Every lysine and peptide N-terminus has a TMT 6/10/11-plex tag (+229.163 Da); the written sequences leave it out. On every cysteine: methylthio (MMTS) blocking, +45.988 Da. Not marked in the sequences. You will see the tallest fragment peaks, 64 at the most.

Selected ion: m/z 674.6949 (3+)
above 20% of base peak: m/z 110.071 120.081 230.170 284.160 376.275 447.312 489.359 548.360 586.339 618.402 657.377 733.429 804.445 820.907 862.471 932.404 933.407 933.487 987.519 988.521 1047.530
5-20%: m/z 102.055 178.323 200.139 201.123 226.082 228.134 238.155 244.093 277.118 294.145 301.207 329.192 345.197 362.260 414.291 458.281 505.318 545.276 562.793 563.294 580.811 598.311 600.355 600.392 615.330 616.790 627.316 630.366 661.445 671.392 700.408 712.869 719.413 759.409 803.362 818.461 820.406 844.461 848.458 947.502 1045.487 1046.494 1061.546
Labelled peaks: 376.275 y(1) +K | 489.359 y(2) +I | 618.402 y(3) +E | 733.429 y(4) +D | 862.471 y(5) +E | 600.355 b(3) +ELQ | 657.377 b(4) +G | 804.445 b(5) +F | 933.487 b(6) +E | 1047.530 b(7) +N | 600.392 y(3)-H2O | 844.461 y(5)-H2O | 200.139 NI-CO internal | 226.082 EN-H2O internal | 228.134 NI internal | 244.093 EN internal | 277.118 FE internal | 102.055 imm E | 120.081 imm F | 230.170 whole tag
Peptide call: ELQGFENIEDEIK - moderate
Neutral mass: 2021.063 Da

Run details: This one is from Mus musculus. Sample conditions: strain: C57BL/6J; material: quadriceps muscle; extract: TiO2 phosphopeptide enrichment (acetyl-lysine flow-through); sex: female; mixed groups: young, aged, aged + Corylin, pooled reference. The peptides come from proteins digested with trypsin. MS used: Orbitrap Fusion Lumos.